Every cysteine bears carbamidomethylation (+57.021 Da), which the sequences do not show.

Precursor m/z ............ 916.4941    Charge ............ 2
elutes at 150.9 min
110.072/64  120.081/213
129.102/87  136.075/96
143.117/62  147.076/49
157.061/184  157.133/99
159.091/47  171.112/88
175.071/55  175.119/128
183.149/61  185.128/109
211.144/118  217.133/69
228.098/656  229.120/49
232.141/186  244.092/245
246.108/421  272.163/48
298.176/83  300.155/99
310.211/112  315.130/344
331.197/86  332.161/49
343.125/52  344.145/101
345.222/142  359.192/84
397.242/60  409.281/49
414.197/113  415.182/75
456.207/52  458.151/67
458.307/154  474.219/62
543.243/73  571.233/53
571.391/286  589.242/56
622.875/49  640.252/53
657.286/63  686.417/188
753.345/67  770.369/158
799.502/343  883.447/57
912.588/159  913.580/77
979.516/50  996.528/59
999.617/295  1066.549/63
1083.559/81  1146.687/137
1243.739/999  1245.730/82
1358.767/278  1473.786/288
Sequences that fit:
1. SSALDDPFSILDLLLGR	0.99
Calculated mass: 1830.9727 Da
Explained intensity: 70%
Backbone bonds with an ion: 15 of 16
Protein: HCLS1-associated protein X-1 (Hax1, O35387)
Protein positions: 259-275
Protein's organism: Mus musculus
Precursor neutral mass: 1830.974 Da
Stretches of unproven order: none
Annotation:
120.081 imm. F
143.117 int LG-28
147.076 a2
157.061 b2-18
157.133 int AL-28
171.112 int LG
175.071 b2
175.119 y1
185.128 int AL
228.098 b3-18
229.120 int LD
232.141 y2
246.108 b3
300.155 int ALD
331.197 a4
332.161 int PFS
344.145 int LDD
345.222 y3
359.192 b4
415.182 int ALDD
456.207 b5-18
458.307 y4
474.219 b5
571.233 b6-18
571.391 y5
589.242 b6
686.417 y6
799.502 y7
912.588 y8
999.617 y9
1146.687 y10
1243.739 y11
1358.767 y12
1473.786 y13

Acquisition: Derived from Mus musculus. Sample conditions: genotype: wild type; material: lung; extract: integral membrane fraction (carbonate-extracted); time: adult. Digestion was done with trypsin.